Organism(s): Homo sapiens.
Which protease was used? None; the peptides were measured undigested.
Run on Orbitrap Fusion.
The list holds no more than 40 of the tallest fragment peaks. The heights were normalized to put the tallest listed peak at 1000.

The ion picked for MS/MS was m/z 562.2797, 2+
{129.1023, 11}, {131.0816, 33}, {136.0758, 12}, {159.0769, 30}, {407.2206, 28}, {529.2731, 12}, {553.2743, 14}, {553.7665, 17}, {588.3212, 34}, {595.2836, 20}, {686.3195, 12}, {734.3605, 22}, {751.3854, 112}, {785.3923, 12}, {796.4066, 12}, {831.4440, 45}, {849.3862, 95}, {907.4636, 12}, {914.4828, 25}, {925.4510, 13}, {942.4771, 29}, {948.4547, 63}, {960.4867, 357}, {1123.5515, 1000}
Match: SAVDRQREY
P(correct): 99%
PTMs: none; Elemental formula: C46H74N16O17; Calculated monoisotopic mass: 1122.5418 Da; Intensity explained: 76%; Backbone bonds with an ion: 5 of 8; Protein: Transcriptional repressor p66-alpha (GATAD2A, Q86YP4); Protein positions: 608-616; Taxon: Homo sapiens; Observed mass: 1122.545 Da; Stretches of unproven order: S1-A2, V3-D4, Q6-R7
Interpreted peaks: 595.2836 (y4), 751.3854 (y5), 159.0769 (b2), 529.2731 (b5), 407.2206 (b7^2+), 942.4771 (b8), 734.3605 (y5-NH3), 849.3862 (y6-NH3), 948.4547 (y7-NH3), 796.4066 (b7-NH3), 925.4510 (b8-NH3), 131.0816 (a2), 914.4828 (a8), 553.2743 (parent-H2O^2+), 553.7665 (parent-NH3^2+), 1123.5515 (parent), 136.0758 (Y immonium)